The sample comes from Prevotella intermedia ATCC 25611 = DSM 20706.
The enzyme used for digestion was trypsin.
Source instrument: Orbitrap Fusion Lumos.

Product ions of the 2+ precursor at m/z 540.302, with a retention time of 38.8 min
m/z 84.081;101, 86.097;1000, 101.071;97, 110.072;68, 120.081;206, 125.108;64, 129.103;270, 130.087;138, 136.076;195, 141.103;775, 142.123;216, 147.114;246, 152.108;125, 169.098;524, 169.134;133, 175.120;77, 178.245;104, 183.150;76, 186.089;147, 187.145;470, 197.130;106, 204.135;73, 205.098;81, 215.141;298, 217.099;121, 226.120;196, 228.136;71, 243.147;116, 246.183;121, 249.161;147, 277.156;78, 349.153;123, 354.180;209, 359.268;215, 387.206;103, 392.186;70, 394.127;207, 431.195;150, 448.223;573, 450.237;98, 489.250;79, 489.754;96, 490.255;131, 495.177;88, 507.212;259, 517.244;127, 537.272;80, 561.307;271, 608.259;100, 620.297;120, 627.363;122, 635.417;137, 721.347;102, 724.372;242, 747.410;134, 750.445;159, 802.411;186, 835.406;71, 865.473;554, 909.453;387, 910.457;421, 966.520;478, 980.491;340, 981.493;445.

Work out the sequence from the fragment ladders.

The neutral mass of the precursor (m/z 540.302, 2+) is 1078.589 Da.

y ladder, read from the C-terminal end, beginning with water plus a proton (19.018):
y1 147.114: +128.096 = K
y2 246.183: +99.069 = V
y3 359.268: +113.085 = L/I
y5 635.417: +276.149 = a gap that could be L/I + Y
y6 750.445: +115.028 = D
y7 865.473: +115.028 = D
y8 966.520: +101.047 = T
From the last y ion up to MH+: 113.08 = L/I

Beginning at a proton (1.007), read the b ions from the N-terminus:
b2 215.141: +214.134 = a gap that could be L/I + T
b? 608.259: +393.118 = a gap, not read here
b? 721.347: +113.088 = L/I
Delta mass, final b ion to full peptide (MH+ minus water): 340.24 = a gap, not read here

The complement of y 635.417 lies 163.07 from b 608.259: Y

Calculated mass 1078.591 Da; matched peptide LTDDYILVK. The masses do not tell L from I, so that choice is not read from the ladders.

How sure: 99%
Explained peaks: 86.097 (imm L/I), 865.473 (y7), 966.520 (y8), 187.145 (a2), 215.141 (b2), 129.103 (y1-H2O), 507.212 (int DDYI), 147.114 (y1), 359.268 (y3), 394.127 (int DDY), 136.076 (imm Y), 750.445 (y6), 130.087 (y1-NH3), 635.417 (y5), 246.183 (y2), 197.130 (b2-H2O), 721.347 (b6), 84.081 (imm K-NH3), 608.259 (b5), 495.177 (int TDDY), 392.186 (int DYI)